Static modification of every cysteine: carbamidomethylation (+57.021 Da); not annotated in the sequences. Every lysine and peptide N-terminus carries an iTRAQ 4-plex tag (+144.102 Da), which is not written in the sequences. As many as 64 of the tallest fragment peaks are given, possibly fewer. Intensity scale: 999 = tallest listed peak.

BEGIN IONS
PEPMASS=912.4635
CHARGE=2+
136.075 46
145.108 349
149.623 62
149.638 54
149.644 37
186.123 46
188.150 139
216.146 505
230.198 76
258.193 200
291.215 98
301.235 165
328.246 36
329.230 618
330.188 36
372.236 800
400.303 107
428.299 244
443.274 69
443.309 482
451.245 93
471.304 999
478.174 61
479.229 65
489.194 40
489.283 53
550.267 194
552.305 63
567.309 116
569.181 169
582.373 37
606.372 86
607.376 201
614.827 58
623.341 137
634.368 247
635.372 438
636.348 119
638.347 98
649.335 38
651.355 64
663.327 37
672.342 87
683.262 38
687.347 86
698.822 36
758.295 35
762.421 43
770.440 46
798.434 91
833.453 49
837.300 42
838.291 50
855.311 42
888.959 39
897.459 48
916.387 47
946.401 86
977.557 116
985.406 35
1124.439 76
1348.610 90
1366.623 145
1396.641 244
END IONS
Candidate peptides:
  AIVPGIVQNSPDCK, carrying a calcium ion in place of two protons (+37.947 Da) at an undetermined site, probability 0.35
Measured neutral mass: 1822.912 Da
Interpreted peaks: 329.23 b2; 216.15 b1; 145.11 tag ion; 428.30 b3; 1396.64 y11; 301.24 a2; 188.15 a1; 400.30 a3; 291.22 y1; 451.25 y2; 683.26 y4-H2O; 582.37 b5; 698.82 y11++

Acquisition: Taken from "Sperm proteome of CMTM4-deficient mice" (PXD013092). Species sampled: Mus musculus. Proteins were subjected to digestion with trypsin. Note that the instrument was Q Exactive.